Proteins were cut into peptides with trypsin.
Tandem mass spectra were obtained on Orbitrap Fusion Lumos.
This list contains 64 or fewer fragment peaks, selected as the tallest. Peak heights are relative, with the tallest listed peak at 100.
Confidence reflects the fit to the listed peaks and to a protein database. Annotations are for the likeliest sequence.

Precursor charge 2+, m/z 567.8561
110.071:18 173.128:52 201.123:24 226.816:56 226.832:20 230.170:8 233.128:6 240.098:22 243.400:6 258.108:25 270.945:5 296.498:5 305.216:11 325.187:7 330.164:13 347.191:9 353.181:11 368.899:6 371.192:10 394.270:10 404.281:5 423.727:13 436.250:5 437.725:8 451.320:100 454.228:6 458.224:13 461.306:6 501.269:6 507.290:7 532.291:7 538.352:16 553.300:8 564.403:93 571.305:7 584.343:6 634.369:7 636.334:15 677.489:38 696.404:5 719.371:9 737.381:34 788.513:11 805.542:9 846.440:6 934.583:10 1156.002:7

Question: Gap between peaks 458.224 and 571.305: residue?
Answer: Gap: 113.081 | Match: leucine or isoleucine (L/I) | Residue mass: 113.084

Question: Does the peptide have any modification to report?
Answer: Yes, this peptide has a TMTpro tag on K7.

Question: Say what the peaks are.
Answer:
m/z 173.13: a2
m/z 201.12: b2
m/z 240.10: internal EQ-H2O
m/z 258.11: internal EQ
m/z 305.22: intact tag
m/z 330.16: b3
m/z 353.18: internal EQL-H2O
m/z 371.19: internal EQL
m/z 451.32: y1
m/z 458.22: b4
m/z 553.30: b5-H2O
m/z 564.40: y2
m/z 571.31: b5
m/z 677.49: y3
m/z 788.51: y4-NH3
m/z 805.54: y4
m/z 934.58: y5

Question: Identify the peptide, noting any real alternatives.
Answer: TVEQLLK(tmtpro)
Posterior probability: 98%

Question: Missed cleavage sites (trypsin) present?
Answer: No site was missed.

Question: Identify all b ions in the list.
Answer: b2, b3, b4 and b5.